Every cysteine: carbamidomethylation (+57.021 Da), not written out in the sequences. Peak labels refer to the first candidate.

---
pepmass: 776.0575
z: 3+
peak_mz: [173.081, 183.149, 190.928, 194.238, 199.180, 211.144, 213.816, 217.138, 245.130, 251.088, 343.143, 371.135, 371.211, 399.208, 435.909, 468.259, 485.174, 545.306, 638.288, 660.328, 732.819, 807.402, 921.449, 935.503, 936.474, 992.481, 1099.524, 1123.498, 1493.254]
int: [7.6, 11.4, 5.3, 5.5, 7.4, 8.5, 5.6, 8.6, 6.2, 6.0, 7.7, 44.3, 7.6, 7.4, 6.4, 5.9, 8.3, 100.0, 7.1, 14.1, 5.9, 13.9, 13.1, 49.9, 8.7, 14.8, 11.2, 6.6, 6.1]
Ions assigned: 545.31 [y5], 992.48 [y9], 660.33 [y6], 807.40 [y7], 921.45 [y8], 183.15 [int. PL-CO], 217.14 [a2], 211.14 [int. PL], 399.21 [b4-H2O], 1123.50 [y10], 245.13 [b2]
Rank 1: MLTATQYIAPLMANFDPSVSR
How sure: 90%
Intensity explained: 50%
Cleavages seen: 7 of 20
Observed mass: 2325.151 Da
Residues the ladder does not order: M1-L2, T3-L11, P17-R21

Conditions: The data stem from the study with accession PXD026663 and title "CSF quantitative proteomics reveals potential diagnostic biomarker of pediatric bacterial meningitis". The sample was sourced from Homo sapiens. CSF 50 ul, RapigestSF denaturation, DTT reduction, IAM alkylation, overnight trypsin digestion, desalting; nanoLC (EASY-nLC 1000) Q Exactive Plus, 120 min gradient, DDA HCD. Experimental condition: material: cerebrospinal fluid. Proteolysis: trypsin. Fragments with a clear isotope pattern were recalculated as singly charged ions.